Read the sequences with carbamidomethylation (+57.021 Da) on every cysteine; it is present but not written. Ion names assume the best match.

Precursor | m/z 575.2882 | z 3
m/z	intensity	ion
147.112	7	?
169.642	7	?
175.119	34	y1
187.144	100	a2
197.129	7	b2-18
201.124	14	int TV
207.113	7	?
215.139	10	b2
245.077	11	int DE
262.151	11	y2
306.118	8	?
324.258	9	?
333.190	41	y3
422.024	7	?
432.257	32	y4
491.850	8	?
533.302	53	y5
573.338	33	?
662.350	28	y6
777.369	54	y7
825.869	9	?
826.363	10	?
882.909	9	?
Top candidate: TLQQSFEIDETVASR, probability 99%
PTMs: none; Chemical formula: C73H118N20O28; Calculated mass: 1722.8424 Da; Precursor error: +0.2 ppm; Taxon: Caenorhabditis elegans

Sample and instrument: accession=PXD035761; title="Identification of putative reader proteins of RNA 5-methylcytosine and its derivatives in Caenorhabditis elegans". The specimen is from Caenorhabditis elegans. Conditions of this sample: material: whole worm lysate, RNA bait pulldown; time: gravid adult; medium: NGM plates with E. coli HB101. Protease: trypsin. Measurements were performed with Q Exactive as the instrument. Multiply charged fragments may be listed at their singly charged m/z, since the data were charge-deconvoluted.